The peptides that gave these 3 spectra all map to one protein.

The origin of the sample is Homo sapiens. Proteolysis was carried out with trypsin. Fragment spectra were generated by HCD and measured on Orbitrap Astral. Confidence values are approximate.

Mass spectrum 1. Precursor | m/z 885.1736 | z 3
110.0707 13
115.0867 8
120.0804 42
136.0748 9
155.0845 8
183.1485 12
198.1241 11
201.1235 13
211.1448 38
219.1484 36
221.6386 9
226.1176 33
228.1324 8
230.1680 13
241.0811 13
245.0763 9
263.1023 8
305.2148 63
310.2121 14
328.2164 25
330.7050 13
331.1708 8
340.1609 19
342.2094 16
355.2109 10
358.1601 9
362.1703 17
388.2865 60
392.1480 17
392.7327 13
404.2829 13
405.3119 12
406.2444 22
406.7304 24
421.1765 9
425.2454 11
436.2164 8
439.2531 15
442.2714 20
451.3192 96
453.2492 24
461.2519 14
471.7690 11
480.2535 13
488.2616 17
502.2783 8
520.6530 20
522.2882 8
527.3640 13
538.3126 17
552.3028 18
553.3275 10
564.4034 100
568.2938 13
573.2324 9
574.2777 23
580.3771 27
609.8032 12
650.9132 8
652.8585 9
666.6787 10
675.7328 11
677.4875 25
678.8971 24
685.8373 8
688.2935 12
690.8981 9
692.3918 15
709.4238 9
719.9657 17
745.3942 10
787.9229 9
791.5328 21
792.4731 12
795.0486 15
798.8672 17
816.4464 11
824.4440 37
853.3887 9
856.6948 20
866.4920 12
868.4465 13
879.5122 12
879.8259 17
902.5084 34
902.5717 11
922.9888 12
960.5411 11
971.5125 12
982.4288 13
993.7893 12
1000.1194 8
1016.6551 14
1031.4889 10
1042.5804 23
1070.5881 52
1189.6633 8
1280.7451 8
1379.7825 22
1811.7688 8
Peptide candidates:
#1 VFDEFK[TMTpro]PLVEEPQNLIK[TMTpro] - 0.99
Ion assignments: imm(F) at 120.08; a2 at 219.15; whole tag at 305.21; int PLV at 310.21; int PQN at 340.16; int VEE at 358.16; b3 at 362.17; int FDE at 392.15; int PLVE at 439.25; y1 at 451.32; int PQNL at 453.25; y2 at 564.40; int PLVEE at 568.29; y3 at 677.49; y9-NH3++ at 678.90; int EFK[TMTpro] at 709.42; y4 at 791.53; y11++ at 792.47; int DEFK[TMTpro] at 824.44; precursor-NH3+++ at 879.51; y5-NH3 at 902.57; b13-H2O++ at 922.99; y12-NH3++ at 1000.12; y6 at 1016.66; b6 at 1070.59; b8 at 1280.75; b9 at 1379.78

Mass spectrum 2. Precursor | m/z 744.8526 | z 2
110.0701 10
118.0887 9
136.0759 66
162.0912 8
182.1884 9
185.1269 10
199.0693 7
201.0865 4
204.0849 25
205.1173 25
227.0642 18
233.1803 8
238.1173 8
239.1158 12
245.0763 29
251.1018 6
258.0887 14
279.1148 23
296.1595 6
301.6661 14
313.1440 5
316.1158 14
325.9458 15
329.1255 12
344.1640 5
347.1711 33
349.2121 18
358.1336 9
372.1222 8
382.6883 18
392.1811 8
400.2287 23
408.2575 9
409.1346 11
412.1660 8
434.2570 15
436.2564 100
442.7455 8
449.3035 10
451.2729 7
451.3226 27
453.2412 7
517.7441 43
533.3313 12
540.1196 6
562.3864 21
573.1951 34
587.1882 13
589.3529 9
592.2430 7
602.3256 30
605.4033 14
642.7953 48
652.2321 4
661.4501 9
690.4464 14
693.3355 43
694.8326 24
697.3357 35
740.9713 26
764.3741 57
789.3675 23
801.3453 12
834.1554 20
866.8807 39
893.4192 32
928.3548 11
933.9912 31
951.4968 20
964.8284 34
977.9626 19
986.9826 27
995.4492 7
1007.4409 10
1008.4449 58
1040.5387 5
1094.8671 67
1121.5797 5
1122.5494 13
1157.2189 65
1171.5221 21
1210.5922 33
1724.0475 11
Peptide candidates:
#1 [TMTpro]-MPC[Carbamidomethyl]AEDYLSV - 0.99
Ion assignments: imm(Y) at 136.08; y2 at 205.12; int AED at 316.12; int PC[Carbamidomethyl]A at 329.13; int DYL at 392.18; a1 at 408.26; b1 at 436.26; int PC[Carbamidomethyl]AED at 573.20; b3 at 693.34; b4 at 764.37; b5 at 893.42; b6 at 1008.44; b7 at 1171.52

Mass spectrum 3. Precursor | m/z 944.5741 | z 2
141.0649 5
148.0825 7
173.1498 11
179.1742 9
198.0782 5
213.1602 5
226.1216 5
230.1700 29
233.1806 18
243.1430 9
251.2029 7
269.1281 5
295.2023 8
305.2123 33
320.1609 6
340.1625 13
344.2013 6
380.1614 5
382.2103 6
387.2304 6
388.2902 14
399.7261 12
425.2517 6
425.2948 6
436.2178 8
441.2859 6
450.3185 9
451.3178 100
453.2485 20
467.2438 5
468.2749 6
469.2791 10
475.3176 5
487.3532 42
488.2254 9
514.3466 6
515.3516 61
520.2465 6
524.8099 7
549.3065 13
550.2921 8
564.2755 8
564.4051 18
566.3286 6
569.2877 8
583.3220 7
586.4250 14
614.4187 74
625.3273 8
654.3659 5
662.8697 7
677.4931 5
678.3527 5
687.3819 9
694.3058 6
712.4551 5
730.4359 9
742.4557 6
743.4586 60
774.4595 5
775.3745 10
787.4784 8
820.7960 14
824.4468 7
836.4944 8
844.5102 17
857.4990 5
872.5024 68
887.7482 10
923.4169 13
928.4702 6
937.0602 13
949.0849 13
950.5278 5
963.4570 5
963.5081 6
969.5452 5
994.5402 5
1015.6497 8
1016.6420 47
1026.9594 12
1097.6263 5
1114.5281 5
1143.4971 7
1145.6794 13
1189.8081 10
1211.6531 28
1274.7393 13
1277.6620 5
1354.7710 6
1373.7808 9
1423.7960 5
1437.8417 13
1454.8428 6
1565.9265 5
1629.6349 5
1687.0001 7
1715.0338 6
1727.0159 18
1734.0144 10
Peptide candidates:
#1 [TMTpro]-PLVEEPQNLIK[TMTpro] - 0.99
Ion assignments: int LV at 213.16; whole tag at 305.21; int PQN at 340.16; y1 at 451.32; int PQNL at 453.25; int QNLI at 469.28; a2 at 487.35; b2 at 515.35; y2 at 564.41; int PQNLI at 566.33; a3 at 586.43; b3 at 614.42; y3 at 677.49; b4 at 743.46; a5 at 844.51; b5 at 872.50; b6 at 969.55; y6 at 1016.64; b7 at 1097.63; y7 at 1145.68; b8 at 1211.65; y8 at 1274.74; y9 at 1373.78; b10 at 1437.84

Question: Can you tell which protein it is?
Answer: Albumin (ALB, P02768).

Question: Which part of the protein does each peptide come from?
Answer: VFDEFKPLVEEPQNLIK (397-413), PLVEEPQNLIK (403-413), MPCAEDYLSV (470-479).

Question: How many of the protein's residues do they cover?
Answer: Together they cover 27 out of 609 residues (4%).